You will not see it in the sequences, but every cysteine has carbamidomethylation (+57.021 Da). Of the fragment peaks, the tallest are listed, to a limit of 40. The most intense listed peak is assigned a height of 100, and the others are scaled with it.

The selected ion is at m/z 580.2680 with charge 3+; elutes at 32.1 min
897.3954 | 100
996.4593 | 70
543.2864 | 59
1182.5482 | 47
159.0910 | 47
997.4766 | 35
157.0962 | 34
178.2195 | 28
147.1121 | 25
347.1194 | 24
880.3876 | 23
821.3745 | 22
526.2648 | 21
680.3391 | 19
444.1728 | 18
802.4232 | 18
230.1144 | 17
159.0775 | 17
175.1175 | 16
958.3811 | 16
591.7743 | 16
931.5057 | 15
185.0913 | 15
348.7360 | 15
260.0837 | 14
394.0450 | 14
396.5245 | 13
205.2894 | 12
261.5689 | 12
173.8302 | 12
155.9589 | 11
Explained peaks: 147.1121 y1, 543.2864 y5, 680.3391 y6, 897.3954 y8, 996.4593 y9, 1182.5482 y10, 591.7743 y10++, 821.3745 y15++, 185.0913 b2, 444.1728 b5, 526.2648 y5-NH3, 157.0962 a2, 347.1194 internal SSGD, 159.0910 immonium W
Proposed sequence: PSSGDIWVGCHPNGQK
Est. probability: 0.99
Modified residues: only the fixed ones
Elemental formula: C74H111N23O24S
Monoisotopic mass: 1737.7893 Da
Error: -4.1 ppm
Share of listed intensity explained: 64%
Bonds covered: 9 of 15
Protein: Serum paraoxonase/arylesterase 2 (PON2, Q15165)
Protein positions: 274-289
Organism: Homo sapiens
Observed mass: 1737.782 Da
Peptide ends: one end was not made by the enzyme

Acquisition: The sample originates from Homo sapiens. Experimental condition: material: retinal pigment epithelium, organelle-enriched fraction; clinical group: early AMD (Minnesota Grading System stage 2). Enzyme used for proteolysis: trypsin. Data were collected on Orbitrap Fusion Lumos.